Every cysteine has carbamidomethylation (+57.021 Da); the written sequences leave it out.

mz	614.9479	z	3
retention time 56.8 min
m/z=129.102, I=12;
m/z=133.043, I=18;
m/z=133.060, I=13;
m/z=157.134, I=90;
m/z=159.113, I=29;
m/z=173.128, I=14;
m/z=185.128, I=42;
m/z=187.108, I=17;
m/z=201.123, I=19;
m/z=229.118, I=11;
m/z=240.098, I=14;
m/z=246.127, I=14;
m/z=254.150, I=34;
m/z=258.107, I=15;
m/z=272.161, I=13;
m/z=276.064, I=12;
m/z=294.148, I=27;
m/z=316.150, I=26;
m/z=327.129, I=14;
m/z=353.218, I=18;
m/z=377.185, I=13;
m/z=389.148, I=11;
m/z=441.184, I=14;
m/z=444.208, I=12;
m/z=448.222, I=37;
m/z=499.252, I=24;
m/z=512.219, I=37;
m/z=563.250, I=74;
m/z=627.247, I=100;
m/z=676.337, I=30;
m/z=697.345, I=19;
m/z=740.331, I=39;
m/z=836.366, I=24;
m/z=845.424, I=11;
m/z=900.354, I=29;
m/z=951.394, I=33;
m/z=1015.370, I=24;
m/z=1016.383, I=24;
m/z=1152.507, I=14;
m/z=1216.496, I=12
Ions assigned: 294.148 = y2, 441.184 = y3, 512.219 = y4, 627.247 = y5, 740.331 = y6, 900.354 = y7, 185.128 = b2, 272.161 = b3, 129.102 = y1-H2O, 377.185 = y3-CH4SO, 448.222 = y4-CH4SO, 563.250 = y5-CH4SO, 676.337 = y6-CH4SO, 836.366 = y7-CH4SO, 951.394 = y8-CH4SO, 254.150 = b3-H2O, 353.218 = b4-H2O, 697.345 = b7-H2O, 157.134 = a2, 159.113 = SV-CO internal, 173.128 = LS-CO internal, 187.108 = SV internal, 201.123 = LS internal, 229.118 = VE internal, 240.098 = EQ-H2O internal, 258.107 = EQ internal, 276.064 = DC internal, 316.150 = SVE internal, 389.148 = LDC internal, 444.208 = SVEQ internal, 133.043 = imm(C(cam))
Leading candidate: ALSVEQSLDCLDAM(ox)M(ox)K
Match probability: 99%
Chemical formula: C74H127N19O29S3 | Calculated monoisotopic mass: 1841.8209 Da | Precursor error: +0.5 ppm | Bonds covered: 8 of 15 | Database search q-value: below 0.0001 | Source protein: Clathrin heavy chain (SMACR_05963, A0A8S8ZQY1) | Protein positions: 664-679 | Measured neutral mass: 1841.822 Da | Order not shown by the fragments: A1-L2, V4-D9, M15-K16

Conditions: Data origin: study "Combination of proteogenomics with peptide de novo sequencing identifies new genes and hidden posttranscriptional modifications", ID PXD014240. The sample derives from Sordaria macrospora. Sample conditions: strain: R19027 (wild type); genotype: wild type; genome: PRJNA391581; material: mycelium; time: 7 days; medium: BMM liquid medium; method: trypsin digestion, pH 8. Digest: trypsin.